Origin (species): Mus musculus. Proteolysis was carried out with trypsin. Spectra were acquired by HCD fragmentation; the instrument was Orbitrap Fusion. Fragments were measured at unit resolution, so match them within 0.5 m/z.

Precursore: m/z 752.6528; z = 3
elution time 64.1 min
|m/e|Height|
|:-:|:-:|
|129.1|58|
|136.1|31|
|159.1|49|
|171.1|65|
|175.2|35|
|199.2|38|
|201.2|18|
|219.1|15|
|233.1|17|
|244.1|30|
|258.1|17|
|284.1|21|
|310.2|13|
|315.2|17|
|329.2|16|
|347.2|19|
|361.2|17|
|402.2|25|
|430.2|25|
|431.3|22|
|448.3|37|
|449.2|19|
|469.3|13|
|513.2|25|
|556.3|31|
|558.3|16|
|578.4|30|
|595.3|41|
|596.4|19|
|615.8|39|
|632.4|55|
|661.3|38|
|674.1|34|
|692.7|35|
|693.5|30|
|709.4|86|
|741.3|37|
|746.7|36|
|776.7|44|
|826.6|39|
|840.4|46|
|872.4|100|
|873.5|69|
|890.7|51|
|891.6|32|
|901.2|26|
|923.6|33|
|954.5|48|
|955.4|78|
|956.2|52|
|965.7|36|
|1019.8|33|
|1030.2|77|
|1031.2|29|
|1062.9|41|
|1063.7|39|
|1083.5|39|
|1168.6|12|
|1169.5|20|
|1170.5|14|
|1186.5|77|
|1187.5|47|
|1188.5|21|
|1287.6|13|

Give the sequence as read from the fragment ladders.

For precursor m/z 752.6528 and charge 3+: neutral mass 2254.937 Da.

y series, reading in from the C-terminus, initial value water plus a proton (19.018):
y1 175.2: +156.2 = R
y2 361.2: +186.0 = W
y3 448.3: +87.1 = S
y4 595.3: +147.0 = F
y5 709.4: +114.1 = N
y6 840.4: +131.0 = M
y7 954.5: +114.1 = N
y8 1083.5: +129.0 = E
y9 1186.5: +103.0 = C
y10 1287.6: +101.1 = T
Beyond the last y ion, up to the whole peptide (MH+): 968.3 = a gap (residues unknown)

The b series is read from the N-terminus and starts from a proton (1.007):
b? 129.1: +128.1 = a mass that would fit K/Q, or A + G
b? 244.1: +115.0 = D
b? 430.2: +186.1 = W
b? 558.3: +128.1 = K/Q
b? 661.3: +103.0 = C
b? 872.4: +211.1 = a mass that would fit N + P

Between the cleavages of b 872.4 and y 1287.6, by the precursor mass: 97.0 = P

From these steps alone: <128.1>DW(K/Q)C<211.1>PTCENMNFSWR.

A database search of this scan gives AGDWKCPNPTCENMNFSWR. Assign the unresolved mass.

AG weighs 128.059, for the gap of 128.1.
PN weighs 211.096, for the gap of 211.1.
Calculated mass 2254.935 Da; observed 2254.937 Da.

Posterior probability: 0.99
Matched peaks: 129.1 -> b2 | 159.1 -> Imm-W | 175.2 -> y1 | 244.1 -> b3 | 361.2 -> y2 | 402.2 -> a4 | 430.2 -> b4 | 448.3 -> y3 | 558.3 -> b5 | 578.4 -> b11-H2O(2+) | 595.3 -> y4 | 596.4 -> y4 iso1 | 661.3 -> b6 | 692.7 -> y11(2+) | 709.4 -> y5 | 746.7 -> p-H2O(3+) | 840.4 -> y6 | 872.4 -> b8 | 873.5 -> b8 iso1 | 954.5 -> y7 | 1083.5 -> y8 | 1169.5 -> y9-NH3 | 1170.5 -> y9-NH3 iso1 | 1186.5 -> y9 | 1187.5 -> y9 iso1 | 1287.6 -> y10